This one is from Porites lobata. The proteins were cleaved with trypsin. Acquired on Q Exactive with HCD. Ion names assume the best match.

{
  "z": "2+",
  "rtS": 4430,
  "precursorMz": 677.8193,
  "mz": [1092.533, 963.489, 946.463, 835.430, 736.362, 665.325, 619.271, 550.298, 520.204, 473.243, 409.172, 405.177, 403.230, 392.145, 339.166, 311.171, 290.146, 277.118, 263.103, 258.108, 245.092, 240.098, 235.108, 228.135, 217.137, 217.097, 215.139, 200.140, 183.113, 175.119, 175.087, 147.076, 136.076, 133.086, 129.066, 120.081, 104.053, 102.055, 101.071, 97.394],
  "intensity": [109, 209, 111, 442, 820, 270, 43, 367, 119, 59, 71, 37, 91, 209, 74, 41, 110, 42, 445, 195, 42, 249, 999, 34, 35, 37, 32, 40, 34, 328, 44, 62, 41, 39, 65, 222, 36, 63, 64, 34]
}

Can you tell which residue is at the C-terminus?
Arginine, i.e. R.

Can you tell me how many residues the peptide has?
The peptide is 11 residues long.

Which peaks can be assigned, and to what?
175.119 y1 +R
290.146 y2 +D
403.230 y3 +I
550.298 y4 +F
665.325 y5 +D
736.362 y6 +A
835.430 y7 +V
963.489 y8 +Q
1092.533 y9 +E
263.103 b2 +DF
392.145 b3 +E
520.204 b4 +Q
619.271 b5 +V
946.463 y8-NH3
473.243 y8-H2O(2+)
245.092 b2-H2O
235.108 a2
200.140 int. QV-CO
228.135 int. QV
240.098 int. EQ-H2O
258.108 int. EQ
277.118 int. FE
405.177 int. FEQ
101.071 immonium Q
102.055 immonium E
120.081 immonium F

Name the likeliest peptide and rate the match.
DFEQVADFIDR - very strong, 99%

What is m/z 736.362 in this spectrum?
m/z 736.362 is labelled y6, which refers to the last 6 residues (ADFIDR), charge 1+.

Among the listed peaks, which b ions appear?
b2, b3, b4 and b5.